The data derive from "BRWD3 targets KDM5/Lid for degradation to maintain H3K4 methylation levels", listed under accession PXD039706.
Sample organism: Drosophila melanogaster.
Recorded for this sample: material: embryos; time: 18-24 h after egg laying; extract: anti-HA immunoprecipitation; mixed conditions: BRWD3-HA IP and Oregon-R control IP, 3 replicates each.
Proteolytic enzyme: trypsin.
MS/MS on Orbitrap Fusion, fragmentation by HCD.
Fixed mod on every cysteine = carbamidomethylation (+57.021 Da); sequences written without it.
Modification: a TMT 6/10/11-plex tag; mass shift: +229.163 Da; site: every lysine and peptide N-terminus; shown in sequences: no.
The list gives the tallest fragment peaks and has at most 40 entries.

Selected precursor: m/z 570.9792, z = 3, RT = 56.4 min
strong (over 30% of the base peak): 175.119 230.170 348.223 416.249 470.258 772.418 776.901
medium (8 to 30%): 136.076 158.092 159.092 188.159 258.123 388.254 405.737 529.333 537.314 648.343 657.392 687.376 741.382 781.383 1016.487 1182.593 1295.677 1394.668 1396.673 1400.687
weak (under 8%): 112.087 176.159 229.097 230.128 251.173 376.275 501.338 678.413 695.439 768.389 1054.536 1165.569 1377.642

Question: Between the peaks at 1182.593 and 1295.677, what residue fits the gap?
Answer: Spacing 113.084 -> leucine or isoleucine (L/I), residue mass 113.084.

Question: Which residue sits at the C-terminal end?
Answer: R, arginine.

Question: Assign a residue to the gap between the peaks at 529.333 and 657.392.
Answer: The match is glutamine (Q): gap 128.059, residue mass 128.059.

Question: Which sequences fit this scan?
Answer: WIQDEDKYR, probability 99%

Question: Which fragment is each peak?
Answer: 112.087 imm(R-NH3), 136.076 imm(Y), 158.092 y(1)-NH3, 159.092 imm(W), 175.119 y(1), 230.170 cleaved tag, 348.223 y(3)^2, 388.254 a(1), 405.737 y(4)^2, 416.249 b(1), 470.258 y(5)^2, 501.338 a(2), 529.333 b(2), 648.343 y(8)^2, 657.392 b(3), 678.413 y(3)-NH3, 687.376 b(7)^2, 695.439 y(3), 772.418 b(4), 1016.487 b(6), 1054.536 y(6), 1165.569 y(7)-NH3, 1182.593 y(7), 1295.677 y(8)

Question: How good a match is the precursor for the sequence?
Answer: Theory gives m/z 570.9787; the error is then +0.9 ppm.

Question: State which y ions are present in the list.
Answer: y1, y3, y4, y5, y6, y7 and y8.

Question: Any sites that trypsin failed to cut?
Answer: Yes; the enzyme missed 1, after K7.